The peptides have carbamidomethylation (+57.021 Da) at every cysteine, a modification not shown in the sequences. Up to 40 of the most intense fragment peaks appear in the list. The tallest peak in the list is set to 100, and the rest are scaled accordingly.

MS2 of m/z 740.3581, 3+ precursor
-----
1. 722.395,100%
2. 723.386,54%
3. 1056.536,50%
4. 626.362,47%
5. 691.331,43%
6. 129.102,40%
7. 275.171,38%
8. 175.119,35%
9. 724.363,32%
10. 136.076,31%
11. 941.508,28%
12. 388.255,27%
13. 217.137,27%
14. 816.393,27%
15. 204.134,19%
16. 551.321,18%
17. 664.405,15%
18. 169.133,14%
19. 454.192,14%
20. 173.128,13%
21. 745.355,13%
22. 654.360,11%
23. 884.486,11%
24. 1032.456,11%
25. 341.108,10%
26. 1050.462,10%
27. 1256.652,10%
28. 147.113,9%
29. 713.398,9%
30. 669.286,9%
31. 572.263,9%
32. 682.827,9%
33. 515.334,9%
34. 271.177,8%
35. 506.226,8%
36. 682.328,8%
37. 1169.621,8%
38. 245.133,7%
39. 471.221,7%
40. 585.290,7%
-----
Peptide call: IMKGEADAM(ox)SLDGGYLYIAGK [0.90]
Modified residues: oxidation on M9
Theoretical neutral mass: 2218.0650 Da
Precursor error: -5.6 ppm
Matched intensity: 47%
Bond coverage: 14 of 20
From protein: Serotransferrin (TF, Q29443)
Position in protein: 403-423
Peak identities: 129.102 [y(1)-H2O]; 136.076 [Imm-Y]; 147.113 [y(1)]; 204.134 [y(2)]; 217.137 [a(2)]; 245.133 [b(2)]; 275.171 [y(3)]; 388.255 [y(4)]; 551.321 [y(5)]; 664.405 [y(6)]; 745.355 [b(7)]; 816.393 [b(8)]; 884.486 [y(8)]; 941.508 [y(9)]; 1032.456 [b(10)-H2O]; 1050.462 [b(10)]; 1056.536 [y(10)]; 1169.621 [y(11)]; 1256.652 [y(12)]

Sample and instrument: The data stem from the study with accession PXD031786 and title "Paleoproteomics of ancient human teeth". This sample is of Homo sapiens origin. Conditions of this sample: material: ancient tooth. Digestion was done with trypsin. Note that the instrument was Orbitrap Exploris 480.